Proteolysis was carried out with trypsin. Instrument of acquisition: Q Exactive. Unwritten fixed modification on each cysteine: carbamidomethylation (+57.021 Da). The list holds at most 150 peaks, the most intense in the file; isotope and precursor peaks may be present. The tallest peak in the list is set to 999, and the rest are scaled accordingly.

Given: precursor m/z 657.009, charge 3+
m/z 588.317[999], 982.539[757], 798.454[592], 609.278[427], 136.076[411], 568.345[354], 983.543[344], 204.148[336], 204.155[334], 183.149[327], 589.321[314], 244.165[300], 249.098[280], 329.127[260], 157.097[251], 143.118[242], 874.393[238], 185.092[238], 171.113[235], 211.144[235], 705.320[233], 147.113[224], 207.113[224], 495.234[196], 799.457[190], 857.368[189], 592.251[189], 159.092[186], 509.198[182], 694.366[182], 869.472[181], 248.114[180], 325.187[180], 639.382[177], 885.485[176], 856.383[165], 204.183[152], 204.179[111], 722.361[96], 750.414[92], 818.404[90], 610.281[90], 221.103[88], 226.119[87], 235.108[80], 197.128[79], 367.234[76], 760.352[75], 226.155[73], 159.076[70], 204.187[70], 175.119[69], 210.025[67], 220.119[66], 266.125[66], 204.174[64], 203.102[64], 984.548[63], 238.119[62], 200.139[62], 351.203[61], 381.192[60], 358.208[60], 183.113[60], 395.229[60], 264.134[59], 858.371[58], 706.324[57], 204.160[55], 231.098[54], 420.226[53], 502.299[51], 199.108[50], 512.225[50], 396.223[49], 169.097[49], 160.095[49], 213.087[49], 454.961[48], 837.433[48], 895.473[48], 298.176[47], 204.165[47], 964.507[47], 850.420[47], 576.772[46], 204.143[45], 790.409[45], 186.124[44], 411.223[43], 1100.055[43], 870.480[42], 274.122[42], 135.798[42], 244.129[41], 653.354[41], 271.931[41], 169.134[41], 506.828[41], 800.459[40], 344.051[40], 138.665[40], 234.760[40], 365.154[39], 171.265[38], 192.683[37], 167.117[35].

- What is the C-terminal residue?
  K, that is, lysine.

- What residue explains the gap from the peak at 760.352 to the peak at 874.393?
  The difference is 114.041, which corresponds to asparagine (N), residue mass 114.043.

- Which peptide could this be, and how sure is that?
  1) QHPPWNNIPSPLPACIK | 99%

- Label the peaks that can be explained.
  147.113,y1 +K
420.226,y3 +CI
588.317,y5 +PA
351.203,y6 2+ +L
798.454,y7 +P
885.485,y8 +S
982.539,y9 +P
266.125,b2 +QH
760.352,b6
874.393,b7 +N
653.354,y12-H2O 2+
248.114,b2-H2O
249.098,b2-NH3
856.383,b7-H2O
857.368,b7-NH3
298.176,int. IPS
325.187,int. NIP
329.127,int. PAC
381.192,int. PPW
395.229,int. IPSP
495.234,int. PPWN
512.225,int. PWNN
609.278,int. PPWNN
722.361,int. PPWNNI
159.092,W immonium
160.095,W immonium isotope
589.321,y5 isotope
610.281,int. PPWNN isotope
799.457,y7 isotope
800.459,y7 2nd isotope
858.371,b7-NH3 isotope
983.543,y9 isotope
984.548,y9 2nd isotope

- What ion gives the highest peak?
  m/z 588.317 corresponds to y5, i.e. the last 5 residues (PACIK), charge 1+.

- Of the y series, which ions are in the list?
  y1, y3, y5, y6, y7, y8 and y9.

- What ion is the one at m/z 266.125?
  m/z 266.125 is labelled b2, which refers to the first 2 residues (QH), charge 1+.

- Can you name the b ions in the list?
  b2, b6 and b7.